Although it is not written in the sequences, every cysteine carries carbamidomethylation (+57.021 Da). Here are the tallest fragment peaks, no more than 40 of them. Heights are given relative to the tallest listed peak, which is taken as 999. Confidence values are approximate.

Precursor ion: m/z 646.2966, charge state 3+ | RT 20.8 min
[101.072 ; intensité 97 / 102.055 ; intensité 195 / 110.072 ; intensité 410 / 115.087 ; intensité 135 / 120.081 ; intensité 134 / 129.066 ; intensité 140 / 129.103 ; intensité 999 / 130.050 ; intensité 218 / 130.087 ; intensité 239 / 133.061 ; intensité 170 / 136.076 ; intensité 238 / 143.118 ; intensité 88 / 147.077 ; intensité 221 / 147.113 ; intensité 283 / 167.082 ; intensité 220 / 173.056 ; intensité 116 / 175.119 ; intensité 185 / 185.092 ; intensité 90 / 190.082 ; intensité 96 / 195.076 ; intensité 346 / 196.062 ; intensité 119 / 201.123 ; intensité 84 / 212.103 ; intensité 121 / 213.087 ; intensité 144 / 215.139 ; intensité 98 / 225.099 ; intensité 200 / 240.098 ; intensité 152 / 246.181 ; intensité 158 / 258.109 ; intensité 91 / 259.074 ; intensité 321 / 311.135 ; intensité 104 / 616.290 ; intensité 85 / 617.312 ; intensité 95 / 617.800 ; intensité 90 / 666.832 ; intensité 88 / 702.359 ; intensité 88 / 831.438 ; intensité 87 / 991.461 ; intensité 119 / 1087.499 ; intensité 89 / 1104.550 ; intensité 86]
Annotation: 147.113: y1 +K, 246.181: y2 +V, 831.438: y7, 991.461: y8 +C, 1104.550: y9 +L, 666.832: y11++ +VE, 702.359: y12++ +A, 129.103: y1-H2O, 130.087: y1-NH3, 213.087: b2-CH4SO, 259.074: b2-H2O, 102.055: a1, 101.072: imm Q
Match: EM[Oxidation]EQAVELCGRENEVK
Confidence: probable, 90%
Chemical formula: C77H129N23O31S2 | Monoisotopic mass: 1935.8666 Da | Protein match: Inhibitor of nuclear factor kappa-B kinase subunit beta (IKBKB, O14920) | Species: Homo sapiens | Order not shown by the fragments: E1-Q4, V6-E7, G10-E14

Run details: Taxonomy: Homo sapiens. Conditions of this sample: material: primary fibroblasts; treatment: interleukin 1-beta; extract: cytoplasmic fraction; method: Q Exactive, data-dependent, label-free. The digestion used trypsin. How were the ions fragmented? By HCD.